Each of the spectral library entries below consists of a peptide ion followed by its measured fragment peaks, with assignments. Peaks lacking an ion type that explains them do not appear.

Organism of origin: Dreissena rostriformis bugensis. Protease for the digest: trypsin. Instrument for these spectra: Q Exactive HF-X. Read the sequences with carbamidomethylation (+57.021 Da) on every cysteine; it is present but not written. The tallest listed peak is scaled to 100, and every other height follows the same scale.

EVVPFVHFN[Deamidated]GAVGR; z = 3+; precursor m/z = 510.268
957.483 <31> y9
858.420 <64> y8
721.361 <92> y7
601.307 <37> y11^2
574.294 <38> y6
459.267 <65> y5
457.184 <26> int HFN[Deamidated]G
429.713 <82> y8^2
229.118 <41> b2
201.123 <100> a2
120.081 <54> Imm-F
110.071 <43> Imm-H
Posterior probability: 99%

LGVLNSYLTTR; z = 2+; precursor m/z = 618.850
1123.609 <22> y10
967.519 <67> y8
950.495 <9> y8-NH3
854.435 <100> y7
837.408 <13> y7-NH3
740.393 <47> y6
653.362 <27> y5
377.215 <12> y3
270.181 <51> b3
175.119 <30> y1
171.113 <23> b2
136.076 <19> Imm-Y
Posterior probability: 99%

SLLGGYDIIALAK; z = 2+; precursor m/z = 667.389
1133.651 <13> y11
1020.569 <40> y10
963.553 <15> y9
906.527 <4> y8
743.467 <11> y7
628.440 <9> y6
515.355 <12> y5
413.240 <6> int DIIA
402.270 <18> y4
393.141 <5> int GGYD
331.234 <10> y3
314.209 <4> b3
298.211 <6> int IIA
228.135 <7> int LGG
227.173 <5> int LL
218.150 <11> y2
201.123 <67> b2
199.181 <6> int LL-CO
185.128 <4> int IA
173.128 <100> a2
171.112 <7> int LG
147.113 <7> y1
136.075 <13> Imm-Y
129.102 <10> y1-H2O
Posterior probability: 99%